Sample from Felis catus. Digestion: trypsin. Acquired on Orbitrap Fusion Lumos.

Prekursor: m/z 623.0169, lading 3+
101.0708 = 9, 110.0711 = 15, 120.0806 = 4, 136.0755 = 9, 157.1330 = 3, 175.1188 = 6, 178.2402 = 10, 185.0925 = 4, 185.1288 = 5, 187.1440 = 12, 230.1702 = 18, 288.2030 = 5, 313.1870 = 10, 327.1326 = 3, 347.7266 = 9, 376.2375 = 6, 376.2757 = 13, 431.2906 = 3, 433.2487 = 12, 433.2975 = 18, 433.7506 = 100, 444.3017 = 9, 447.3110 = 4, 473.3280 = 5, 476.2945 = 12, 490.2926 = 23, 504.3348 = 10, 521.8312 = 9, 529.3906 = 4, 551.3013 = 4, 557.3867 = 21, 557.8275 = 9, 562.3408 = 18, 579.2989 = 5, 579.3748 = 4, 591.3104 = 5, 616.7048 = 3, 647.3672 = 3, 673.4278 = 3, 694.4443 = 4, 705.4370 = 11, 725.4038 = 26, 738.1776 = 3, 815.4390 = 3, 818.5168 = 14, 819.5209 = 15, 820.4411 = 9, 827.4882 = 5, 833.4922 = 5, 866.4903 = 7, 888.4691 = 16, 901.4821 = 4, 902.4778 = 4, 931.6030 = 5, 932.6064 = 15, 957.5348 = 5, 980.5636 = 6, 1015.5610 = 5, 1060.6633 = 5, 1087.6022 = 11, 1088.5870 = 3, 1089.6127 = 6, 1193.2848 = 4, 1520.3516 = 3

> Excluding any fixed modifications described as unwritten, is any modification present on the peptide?
Yes. On the peptide: a TMT 6/10/11-plex tag on the N-terminus and a TMT 6/10/11-plex tag on K12.

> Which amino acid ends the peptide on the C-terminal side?
It is lysine (K).

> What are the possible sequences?
(tmt)-LTIHGDLYYEGK(tmt)
Estimated confidence: confident

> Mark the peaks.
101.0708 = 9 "?", 110.0711 = 15 "immonium H", 120.0806 = 4 "?", 136.0755 = 9 "immonium Y", 157.1330 = 3 "?", 175.1188 = 6 "?", 178.2402 = 10 "?", 185.0925 = 4 "?", 185.1288 = 5 "?", 187.1440 = 12 "?", 230.1702 = 18 "cleaved tag", 288.2030 = 5 "?", 313.1870 = 10 "?", 327.1326 = 3 "int YY", 347.7266 = 9 "b4++", 376.2375 = 6 "b5++", 376.2757 = 13 "y1+", 431.2906 = 3 "?", 433.2487 = 12 "?", 433.2975 = 18 "y2+", 433.7506 = 100 "b6++", 444.3017 = 9 "b2+", 447.3110 = 4 "?", 473.3280 = 5 "?", 476.2945 = 12 "?", 490.2926 = 23 "b7++", 504.3348 = 10 "?", 521.8312 = 9 "?", 529.3906 = 4 "a3+", 551.3013 = 4 "?", 557.3867 = 21 "b3+", 557.8275 = 9 "?", 562.3408 = 18 "y3+", 579.2989 = 5 "?", 579.3748 = 4 "?", 591.3104 = 5 "?", 616.7048 = 3 "?", 647.3672 = 3 "?", 673.4278 = 3 "?", 694.4443 = 4 "b4+", 705.4370 = 11 "?", 725.4038 = 26 "y4+", 738.1776 = 3 "?", 815.4390 = 3 "?", 818.5168 = 14 "?", 819.5209 = 15 "?", 820.4411 = 9 "?", 827.4882 = 5 "?", 833.4922 = 5 "?", 866.4903 = 7 "b6+", 888.4691 = 16 "y5+", 901.4821 = 4 "?", 902.4778 = 4 "?", 931.6030 = 5 "?", 932.6064 = 15 "?", 957.5348 = 5 "?", 980.5636 = 6 "?", 1015.5610 = 5 "?", 1060.6633 = 5 "?", 1087.6022 = 11 "?", 1088.5870 = 3 "?", 1089.6127 = 6 "?", 1193.2848 = 4 "?", 1520.3516 = 3 "?"

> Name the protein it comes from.
PSP proline-rich domain-containing protein (SF3B2, A0ABI8ART7), residues 585 to 596.

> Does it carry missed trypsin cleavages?
None were missed.

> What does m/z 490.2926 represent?
The ion at m/z 490.2926 is b7++, corresponding to the first 7 residues (LTIHGDL), charge 2+.